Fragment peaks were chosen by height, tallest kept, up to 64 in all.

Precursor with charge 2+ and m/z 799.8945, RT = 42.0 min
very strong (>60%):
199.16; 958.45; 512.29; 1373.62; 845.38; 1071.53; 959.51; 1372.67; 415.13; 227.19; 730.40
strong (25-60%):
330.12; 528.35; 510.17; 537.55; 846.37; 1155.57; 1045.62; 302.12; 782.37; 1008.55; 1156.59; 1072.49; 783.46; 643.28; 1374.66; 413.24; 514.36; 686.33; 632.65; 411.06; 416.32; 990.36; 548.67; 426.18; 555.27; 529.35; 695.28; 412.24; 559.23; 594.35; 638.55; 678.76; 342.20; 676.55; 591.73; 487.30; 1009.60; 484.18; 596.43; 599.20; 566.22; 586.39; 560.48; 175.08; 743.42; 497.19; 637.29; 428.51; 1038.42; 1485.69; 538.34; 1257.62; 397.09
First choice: LLDGEIIDSMFMSK [0.99]
Modified residues: none
Monoisotopic mass: 1597.7732 Da
Error: +0.8 ppm
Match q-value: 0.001
Residues the ladder does not order: G4-E5, F11-K14
Fragment assignments:
199.16	a2
227.19	b2
342.20	b3
512.29	y4
528.35	b5
643.28	y5
730.40	y6
743.42	y13^2
845.38	y7
846.37	y7+i
958.45	y8
959.51	y8+i
1071.53	y9
1072.49	y9+i
1257.62	y11
1372.67	y12
1485.69	y13

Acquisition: Sample details: organism: enrichment culture (Acetobacterium wieringae and Comamonas sp.); material: cells; medium: H2/bicarbonate minimal medium; treatment: no isoprene; time: 10 days. The sample was digested using trypsin. Instrument: Orbitrap Fusion Lumos; fragmentation: HCD. Fragment tolerance: 0.5 m/z.